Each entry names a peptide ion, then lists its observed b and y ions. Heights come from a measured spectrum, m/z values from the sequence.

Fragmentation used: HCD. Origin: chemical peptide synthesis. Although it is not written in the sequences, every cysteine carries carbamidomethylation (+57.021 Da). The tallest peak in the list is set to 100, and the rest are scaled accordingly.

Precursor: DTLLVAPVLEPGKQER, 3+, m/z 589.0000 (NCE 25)
175.119 1 [y1]
217.082 13 [b2]
304.162 1 [y2]
330.166 23 [b3]
357.698 1 [y6^2+]
422.220 1 [y7^2+]
432.220 1 [y3]
443.250 17 [b4]
478.762 2 [y8^2+]
528.296 1 [y9^2+]
542.318 5 [b5]
560.315 1 [y4]
576.822 59 [y10^2+]
612.341 68 [y11^2+]
613.356 9 [b6]
617.337 1 [y5]
661.875 100 [y12^2+]
710.408 1 [b7]
714.389 10 [y6]
718.417 56 [y13^2+]
774.959 18 [y14^2+]
843.432 3 [y7]
956.516 2 [y8]
1055.584 1 [y9]
1152.637 2 [y10]
1223.674 1 [y11]

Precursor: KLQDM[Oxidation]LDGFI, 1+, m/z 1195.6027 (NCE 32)
370.245 50 [b3]
485.272 100 [b4]
632.307 18 [b5]
745.391 40 [b6]
860.418 83 [b7]
1064.508 37 [b9]

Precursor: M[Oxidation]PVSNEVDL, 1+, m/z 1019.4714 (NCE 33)
245.095 72 [b2]
344.164 100 [b3]
431.196 16 [b4]
545.239 19 [b5]
674.281 42 [b6]
773.350 12 [b7]

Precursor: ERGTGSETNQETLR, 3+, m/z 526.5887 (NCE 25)
175.119 21 [y1]
195.129 1 [y3^2+]
251.124 1 [b5^2+]
259.650 1 [y4^2+]
286.151 3 [b2]
288.203 15 [y2]
294.640 4 [b6^2+]
323.680 12 [y5^2+]
343.172 1 [b3]
359.162 14 [b7^2+]
380.701 20 [y6^2+]
389.251 66 [y3]
409.686 23 [b8^2+]
431.225 24 [y7^2+]
444.220 6 [b4]
466.707 18 [b9^2+]
495.746 1 [y8^2+]
501.242 19 [b5]
518.293 100 [y4]
530.736 27 [b10^2+]
539.262 1 [y9^2+]
567.773 1 [y10^2+]
588.274 30 [b6]
595.258 7 [b11^2+]
645.781 2 [b12^2+]
646.352 64 [y5]
646.807 1 [y12^2+]
717.316 73 [b7]
724.858 1 [y13^2+]
760.395 41 [y6]
818.364 25 [b8]
861.442 15 [y7]
932.407 10 [b9]
990.485 1 [y8]
1060.465 1 [b10]
1290.556 1 [b12]